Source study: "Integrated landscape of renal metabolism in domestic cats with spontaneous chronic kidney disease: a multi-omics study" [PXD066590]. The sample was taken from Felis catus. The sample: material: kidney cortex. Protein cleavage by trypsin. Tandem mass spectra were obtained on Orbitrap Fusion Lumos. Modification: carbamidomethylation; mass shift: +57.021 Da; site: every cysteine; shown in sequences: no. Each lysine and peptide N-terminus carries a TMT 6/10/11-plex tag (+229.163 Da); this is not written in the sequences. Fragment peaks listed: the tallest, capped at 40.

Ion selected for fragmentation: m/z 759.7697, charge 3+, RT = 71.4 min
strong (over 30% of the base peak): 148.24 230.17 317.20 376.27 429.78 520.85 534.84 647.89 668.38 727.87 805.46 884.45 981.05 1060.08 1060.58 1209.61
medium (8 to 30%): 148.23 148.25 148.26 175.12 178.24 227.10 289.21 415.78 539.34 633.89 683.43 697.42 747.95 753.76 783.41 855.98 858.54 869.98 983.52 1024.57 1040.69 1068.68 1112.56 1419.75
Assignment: SPSKPLPEVTDEYK [99%]
Calculated monoisotopic mass: 2276.2872 Da
Mass error: +0.0 ppm
Share of listed intensity explained: 66%
Bonds covered: 10 of 13
Source protein: Small RNA binding exonuclease protection factor La (SSB, A0ABI7ZJN1)
Neutral mass: 2276.287 Da
Order taken from the database: P2-K4, P5-L6
Identified fragments: y1 376.27, y2 539.34, y3 668.38, y4 783.41, y5 884.45, y6 983.52, y7 1112.56, y8 1209.61, y10 1419.75, y13^2+ 981.05, b1 317.20, b4 858.54, b4^2+ 429.78, b6 1068.68, b6^2+ 534.84, b8^2+ 647.89, b9^2+ 697.42, b10^2+ 747.95, b11^2+ 805.46, b12^2+ 869.98, a1 289.21, parent-H2O^3+ 753.76, int. PE 227.10, tag ion 230.17